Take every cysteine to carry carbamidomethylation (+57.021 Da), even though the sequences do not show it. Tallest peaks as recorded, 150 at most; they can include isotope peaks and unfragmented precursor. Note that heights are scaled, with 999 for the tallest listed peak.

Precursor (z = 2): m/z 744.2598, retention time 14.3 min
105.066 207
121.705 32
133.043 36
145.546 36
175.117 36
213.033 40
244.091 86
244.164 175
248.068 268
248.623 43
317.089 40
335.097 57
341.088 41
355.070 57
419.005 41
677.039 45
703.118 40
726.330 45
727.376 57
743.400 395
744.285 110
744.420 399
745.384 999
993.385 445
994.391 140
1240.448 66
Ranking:
  SCSCPTGCNSDDK (confidence 90%)
PTMs: only the fixed ones | Chemical formula: C53H86N18O26S3 | Intensity explained: 27% | Backbone bonds with an ion: 3 of 12 | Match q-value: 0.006 | Organism: Saccharomyces cerevisiae | Precursor neutral mass: 1486.505 Da
Peak labels:
y9: 993.385
b2: 248.068
y9 isotope: 994.391
y11: 1240.448
b3: 335.097
b3-H2O: 317.089
immonium C(cam): 133.043

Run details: Species of origin: Saccharomyces cerevisiae. Sample details: strain: S288c (ATCC 204508); material: tryptic digest of whole cells with spiked-in protein digests; spike-in mixture: sample 1. Proteins were subjected to digestion with trypsin. Instrument: Q Exactive (fragmentation by HCD).